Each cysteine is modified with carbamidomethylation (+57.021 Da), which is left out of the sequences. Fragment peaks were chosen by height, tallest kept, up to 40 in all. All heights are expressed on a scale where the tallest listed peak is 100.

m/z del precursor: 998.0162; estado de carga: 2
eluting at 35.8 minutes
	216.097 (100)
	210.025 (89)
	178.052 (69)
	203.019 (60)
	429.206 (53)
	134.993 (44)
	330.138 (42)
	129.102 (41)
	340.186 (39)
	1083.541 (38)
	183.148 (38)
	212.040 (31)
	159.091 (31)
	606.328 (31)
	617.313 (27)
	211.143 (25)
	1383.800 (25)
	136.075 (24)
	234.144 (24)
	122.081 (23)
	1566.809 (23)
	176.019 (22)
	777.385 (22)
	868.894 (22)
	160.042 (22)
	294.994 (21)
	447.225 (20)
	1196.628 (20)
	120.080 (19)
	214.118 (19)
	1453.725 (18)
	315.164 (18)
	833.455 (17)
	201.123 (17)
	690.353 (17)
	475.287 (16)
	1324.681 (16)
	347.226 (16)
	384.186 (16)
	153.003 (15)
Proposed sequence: NTNVLEQLSYNIMQLSK
Certainty: 99%
Modifications: none
Chemical formula: C86H143N23O29S
Calculated monoisotopic mass: 1994.0143 Da
Mass error: +1.8 ppm
Explained intensity: 40%
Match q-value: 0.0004
Order taken from the database: N1-T2, S9-Y10, N11-I12, S16-K17
Annotated peaks: 129.102: y(1)-H2O, 136.075: immonium Y, 216.097: b(2), 234.144: y(2), 315.164: int(TNV), 330.138: b(3), 347.226: y(3), 429.206: b(4), 475.287: y(4), 606.328: y(5), 833.455: y(7), 1083.541: y(9), 1196.628: y(10), 1324.681: y(11), 1453.725: y(12), 1566.809: y(13)

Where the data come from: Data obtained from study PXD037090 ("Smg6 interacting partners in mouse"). The sample comes from Mus musculus. The study asks how the NMD endonuclease SMG6 acts in male germ cells and whether it links to the chromatoid body and the piRNA pathway. Testis lysates from adult mice were immunoprecipitated with anti-SMG6, anti-SMG7 or rabbit IgG control, and the bound proteins were identified by mass spectrometry. Sample details: material: testis lysate; treatment: immunoprecipitation with anti-SMG6. Proteolytic enzyme: trypsin. Tandem mass spectra were obtained on LTQ Orbitrap Elite by means of HCD fragmentation.